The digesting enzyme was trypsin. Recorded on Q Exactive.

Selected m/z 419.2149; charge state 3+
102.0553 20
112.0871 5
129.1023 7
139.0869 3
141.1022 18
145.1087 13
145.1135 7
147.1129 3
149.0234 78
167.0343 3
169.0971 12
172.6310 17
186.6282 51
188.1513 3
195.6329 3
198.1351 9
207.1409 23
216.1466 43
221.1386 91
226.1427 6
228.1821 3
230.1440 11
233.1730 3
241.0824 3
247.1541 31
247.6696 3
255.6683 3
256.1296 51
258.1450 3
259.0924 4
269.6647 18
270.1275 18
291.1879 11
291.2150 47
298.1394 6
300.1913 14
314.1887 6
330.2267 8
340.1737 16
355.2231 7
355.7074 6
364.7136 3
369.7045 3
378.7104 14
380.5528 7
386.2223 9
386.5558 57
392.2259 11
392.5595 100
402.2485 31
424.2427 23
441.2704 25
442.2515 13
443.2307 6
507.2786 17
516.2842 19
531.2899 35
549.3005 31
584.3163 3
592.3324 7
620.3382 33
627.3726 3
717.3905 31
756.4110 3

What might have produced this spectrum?
(+144.10)-ARS(+79.97)PAEEK(+144.10) (0.99)

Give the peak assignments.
{"b3-H3PO4^2": 221.1386, "parent-H3PO4^3": 386.5558, "b2^2": 186.6282, "y1": 291.2150, "b1": 216.1466, "y3-H2O": 531.2899, "y4": 620.3382, "y3": 549.3005, "y5": 717.3905, "y2-H2O": 402.2485, "b3-H3PO4": 441.2704, "immonium E": 102.0553, "int(PA-CO)": 141.1022, "b4-H3PO4^2": 269.6647, "b3^2": 270.1275, "whole tag": 145.1087, "int(PA)": 169.0971, "b2-NH3": 355.2231, "int(PAE)": 298.1394, "immonium R-NH3": 112.0871, "int(EE)": 259.0924, "a1": 188.1513, "b6-H3PO4^2": 369.7045, "int(EE-H2O)": 241.0824}

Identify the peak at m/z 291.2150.
m/z 291.2150 is assigned as y1, that is, the last residue (K), charge 1+.

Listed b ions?
b1, b2 and b3.

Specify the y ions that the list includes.
y1, y3, y4 and y5.